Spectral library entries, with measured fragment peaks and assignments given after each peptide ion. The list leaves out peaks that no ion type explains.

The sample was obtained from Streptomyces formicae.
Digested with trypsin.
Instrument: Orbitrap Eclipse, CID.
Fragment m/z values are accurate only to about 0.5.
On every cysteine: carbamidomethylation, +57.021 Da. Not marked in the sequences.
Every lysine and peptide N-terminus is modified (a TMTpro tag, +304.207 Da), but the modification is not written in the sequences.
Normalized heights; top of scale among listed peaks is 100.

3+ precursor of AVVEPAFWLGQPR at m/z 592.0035
1018.54|15.2 (b7)
871.49|12.2 (b6)
800.45|6.5 (b5)
756.42|18.3 (y6)
752.41|14.5 (b11^2)
704.39|18.7 (b4 13C)
703.42|31.2 (b4)
699.85|6.3 (y12^2)
688.36|29.8 (b10^2)
659.82|100.0 (b9^2)
603.32|58.6 (b8^2)
574.30|14.6 (b3)
571.33|8.2 (y5 13C)
570.33|19.2 (y5)
536.75|34.5 (y9^2)
509.71|21.0 (b7^2)
458.16|30.8 (y4 13C)
457.26|84.1 (y4)
452.20|11.6 (y7^2)
436.24|13.9 (b6^2)
400.22|24.8 (y3)
272.12|44.1 (y2)
Reliability: very high

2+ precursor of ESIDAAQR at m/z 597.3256
1020.58|2.7 (b7 13C)
1019.51|12.5 (b7)
891.46|12.4 (b6)
820.48|8.1 (b5)
760.37|12.1 (y7)
750.30|4.2 (b4 13C)
749.41|100.0 (b4)
634.40|3.0 (b3)
588.35|11.3 (prec-18^2)
521.28|3.0 (b2)
446.26|6.0 (y4 13C)
445.23|95.6 (y4)
434.31|9.9 (b1)
428.24|2.2 (y4-17)
286.18|3.2 (y2-17)
175.09|1.7 (y1)
Reliability: very high

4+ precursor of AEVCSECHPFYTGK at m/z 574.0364
893.36|17.4 (b12^2)
843.35|51.9 (b11^2)
765.33|21.4 (y10^2)
761.29|32.0 (b10^2)
609.50|56.2 (y3)
604.37|64.3 (b3)
508.34|100.0 (y2)
505.25|51.4 (b2)
451.33|40.9 (y1)
377.72|11.9 (y4-18^2)
305.18|30.0 (y3^2)
Reliability: very high

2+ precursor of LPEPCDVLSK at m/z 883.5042
1349.62|15.0 (y9 13C)
1348.70|100.0 (y9)
1315.65|3.6 (b9)
1228.71|9.8 (b8)
1123.59|3.9 (y7 13C)
1122.61|35.6 (y7)
1115.60|6.2 (b7)
1017.59|2.2 (b6 13C)
1016.45|11.1 (b6)
874.42|2.7 (prec-18^2)
866.45|2.4 (y5 13C)
865.52|11.3 (y5)
847.55|1.7 (y5-18)
750.51|11.6 (y4)
674.85|5.9 (y9^2)
651.45|8.3 (y3)
644.35|18.9 (b3)
561.81|5.5 (y7^2)
538.41|11.6 (y2)
451.38|5.7 (y1)
418.28|36.8 (b1)
390.30|9.0 (a1)
Reliability: very high

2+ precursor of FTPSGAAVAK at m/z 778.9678
1105.62|47.9 (y9)
1087.55|3.3 (y9-18)
1036.39|6.2 (b8 13C)
1035.56|43.0 (b8)
1007.48|2.8 (a8)
1005.57|11.0 (y8 13C)
1004.64|100.0 (y8)
937.38|4.5 (b7 13C)
936.42|22.3 (b7)
907.46|3.5 (y7)
865.33|13.8 (b6)
821.45|2.6 (y6 13C)
820.45|10.3 (y6)
794.46|3.4 (b5)
769.89|28.6 (prec-18^2)
763.37|8.2 (y5)
737.42|11.6 (b4)
692.45|16.0 (y4)
621.38|23.3 (y3)
554.31|4.6 (b2 13C)
553.27|77.8 (b2)
535.32|5.5 (b2-18)
525.36|6.2 (a2)
522.30|41.4 (y2)
452.22|47.4 (b1)
451.29|26.8 (y1)
424.25|10.6 (a1)
Reliability: very high

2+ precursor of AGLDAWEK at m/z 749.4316
1123.66|6.1 (y7 13C)
1122.59|40.3 (y7)
1065.48|9.7 (y6)
1047.44|45.6 (b7)
953.47|6.2 (y5 13C)
952.47|23.1 (y5)
918.43|26.0 (b6)
890.41|6.2 (a6)
838.39|13.4 (y4 13C)
837.47|100.0 (y4)
766.53|28.1 (y3)
740.39|42.8 (prec-18^2)
733.47|11.6 (b5 13C)
732.38|35.1 (b5)
661.33|92.6 (b4)
633.37|9.4 (a4)
580.34|30.2 (y2)
546.38|17.8 (b3)
451.26|40.5 (y1)
376.20|22.6 (b1)
Reliability: very high